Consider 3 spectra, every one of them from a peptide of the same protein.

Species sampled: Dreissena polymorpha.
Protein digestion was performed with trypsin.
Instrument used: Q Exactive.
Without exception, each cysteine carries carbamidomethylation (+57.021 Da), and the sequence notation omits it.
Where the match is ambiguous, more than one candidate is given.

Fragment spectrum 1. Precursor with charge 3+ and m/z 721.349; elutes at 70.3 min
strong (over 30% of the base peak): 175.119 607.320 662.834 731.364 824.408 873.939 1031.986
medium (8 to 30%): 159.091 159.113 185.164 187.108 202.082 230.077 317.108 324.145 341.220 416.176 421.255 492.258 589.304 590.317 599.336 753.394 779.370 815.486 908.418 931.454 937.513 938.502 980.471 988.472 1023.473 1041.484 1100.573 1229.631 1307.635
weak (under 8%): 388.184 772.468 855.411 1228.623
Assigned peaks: 824.408 -> y13++, 731.364 -> y12++, 607.320 -> y5, 1031.986 -> y17++, 175.119 -> y1, 873.939 -> y14++, 662.834 -> y11++, 317.108 -> int. SND, 416.176 -> b4, 988.472 -> y16++, 931.454 -> y15++, 159.113 -> a2, 187.108 -> b2, 159.091 -> imm. W, 230.077 -> int. ND, 421.255 -> y3, 589.304 -> y10++, 779.370 -> y7, 202.082 -> int. SN, 1023.473 -> y17-NH3++, 908.418 -> y8, 324.145 -> int. WH, 1307.635 -> y11-NH3, 388.184 -> a4
Potential peptides:
- VSNDVWHFLREGDGEFVR - secure, 99%

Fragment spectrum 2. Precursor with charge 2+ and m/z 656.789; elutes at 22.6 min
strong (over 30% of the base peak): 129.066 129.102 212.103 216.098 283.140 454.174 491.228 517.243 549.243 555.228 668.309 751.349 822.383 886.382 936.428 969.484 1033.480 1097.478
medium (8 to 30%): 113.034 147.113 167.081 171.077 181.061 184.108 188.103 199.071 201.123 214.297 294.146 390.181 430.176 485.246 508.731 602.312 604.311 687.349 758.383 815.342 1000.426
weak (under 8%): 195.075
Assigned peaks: 517.243 -> y9-CH4SO++, 216.098 -> b2, 549.243 -> y9++, 1033.480 -> y9-CH4SO, 822.383 -> y7-CH4SO, 555.228 -> y4, 129.102 -> y1-H2O, 668.309 -> y5, 1097.478 -> y9, 283.140 -> int. PNA, 936.428 -> y8-CH4SO, 886.382 -> y7, 751.349 -> y6-CH4SO, 454.174 -> y3, 491.228 -> y4-CH4SO, 604.311 -> y5-CH4SO, 1000.426 -> y8, 294.146 -> y2, 390.181 -> y3-CH4SO, 199.071 -> b2-NH3, 430.176 -> int. PNAM[Oxidation], 188.103 -> a2, 147.113 -> y1, 815.342 -> y6
Potential peptides:
- TNPNAM[Oxidation]LTCM[Oxidation]K - secure, 99%

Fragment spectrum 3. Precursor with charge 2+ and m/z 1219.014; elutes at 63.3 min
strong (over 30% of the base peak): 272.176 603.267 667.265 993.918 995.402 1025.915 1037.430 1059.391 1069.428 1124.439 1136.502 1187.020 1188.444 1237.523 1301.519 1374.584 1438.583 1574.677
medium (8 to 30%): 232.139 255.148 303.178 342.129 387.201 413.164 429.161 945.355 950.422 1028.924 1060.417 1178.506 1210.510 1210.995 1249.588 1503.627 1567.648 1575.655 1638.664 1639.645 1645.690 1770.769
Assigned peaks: 603.267 -> y6-CH4SO, 667.265 -> y6, 272.176 -> a2, 1187.020 -> prec-CH4SO++, 1037.430 -> y19-CH4SO++, 1374.584 -> y12-CH4SO, 993.918 -> y18-CH4SO++, 1025.915 -> y18++, 1237.523 -> y11-CH4SO, 1124.439 -> y10-CH4SO, 1438.583 -> y12, 1188.444 -> y10, 1069.428 -> y19++, 995.402 -> y9-CH4SO, 1136.502 -> b10, 1301.519 -> y11, 1059.391 -> y9, 1503.627 -> y13-CH4SO, 1770.769 -> b15, 1249.588 -> b11, 342.129 -> int. PDE, 1638.664 -> y14, 1060.417 -> y19-H2O++, 1210.510 -> prec-NH3++, 413.164 -> int. PDEA, 945.355 -> y8, 387.201 -> b3, 232.139 -> y2, 429.161 -> int. SPDE, 303.178 -> y3, 1567.648 -> y13
Potential peptides:
- WISPDEAAEHLENYDGCM[Oxidation]AGR - secure, 99%

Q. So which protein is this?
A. phosphoenolpyruvate carboxykinase (GTP) (DPMN_174514, A0A9D4E6I1).

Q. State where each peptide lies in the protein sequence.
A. WISPDEAAEHLENYDGCMAGR (135-155), VSNDVWHFLREGDGEFVR (194-211), TNPNAMLTCMK (364-374).

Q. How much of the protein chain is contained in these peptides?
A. 8% of the protein: 50 of 650 residues.